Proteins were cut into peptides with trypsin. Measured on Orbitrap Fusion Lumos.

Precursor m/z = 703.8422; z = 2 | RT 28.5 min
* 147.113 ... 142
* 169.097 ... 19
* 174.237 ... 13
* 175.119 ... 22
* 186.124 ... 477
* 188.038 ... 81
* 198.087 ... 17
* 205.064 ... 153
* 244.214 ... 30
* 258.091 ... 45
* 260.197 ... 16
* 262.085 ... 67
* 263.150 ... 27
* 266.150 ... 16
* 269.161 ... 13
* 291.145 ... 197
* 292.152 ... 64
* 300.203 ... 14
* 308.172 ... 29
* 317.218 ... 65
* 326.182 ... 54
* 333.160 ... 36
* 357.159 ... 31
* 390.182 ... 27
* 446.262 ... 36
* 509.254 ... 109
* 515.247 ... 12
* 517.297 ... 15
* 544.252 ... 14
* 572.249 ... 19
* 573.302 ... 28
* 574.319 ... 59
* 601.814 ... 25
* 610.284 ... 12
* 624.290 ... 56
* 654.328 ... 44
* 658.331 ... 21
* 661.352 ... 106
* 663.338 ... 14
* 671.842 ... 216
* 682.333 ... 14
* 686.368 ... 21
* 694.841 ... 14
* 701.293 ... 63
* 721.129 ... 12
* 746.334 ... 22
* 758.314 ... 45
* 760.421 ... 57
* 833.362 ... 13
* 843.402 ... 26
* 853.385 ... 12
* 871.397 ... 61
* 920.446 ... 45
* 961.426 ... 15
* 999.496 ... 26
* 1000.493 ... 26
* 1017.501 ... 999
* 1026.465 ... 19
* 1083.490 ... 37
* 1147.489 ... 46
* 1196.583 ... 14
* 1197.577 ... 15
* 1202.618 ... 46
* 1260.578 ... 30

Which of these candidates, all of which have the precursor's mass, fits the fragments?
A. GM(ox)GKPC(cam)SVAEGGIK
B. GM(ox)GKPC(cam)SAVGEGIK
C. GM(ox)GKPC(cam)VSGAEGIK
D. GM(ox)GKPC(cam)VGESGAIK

Final answer: C, GM(ox)GKPC(cam)VSGAEGIK.

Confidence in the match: 99%
Fragment matches: 147.113 y1 +K, 260.197 y2 +I, 317.218 y3 +G, 446.262 y4 +E, 517.297 y5 +A, 574.319 y6 +G, 661.352 y7 +S, 760.421 y8 +V, 920.446 y9 +C(cam), 1017.501 y10 +P, 509.254 y10^2, 573.302 y11^2 +K, 1202.618 y12 +G, 601.814 y12^2, 205.064 b2 +GM(ox), 262.085 b3 +G, 390.182 b4 +K, 746.334 b7 +PC(cam)V, 833.362 b8 +S, 961.426 b10 +GA, 1147.489 b12 +EG, 1260.578 b13 +I, 999.496 y10-H2O, 198.087 b3-CH4SO, 326.182 b4-CH4SO, 682.333 b7-CH4SO, 1026.465 b11-CH4SO, 1083.490 b12-CH4SO, 671.842 precursor-CH4SO^2, 694.841 precursor-H2O^2, 186.124 int(GK), 258.091 int(PC(cam)), 333.160 int(M(ox)GK), 357.159 int(PC(cam)V), 572.249 int(PC(cam)VSGA), 1000.493 y10-H2O M+1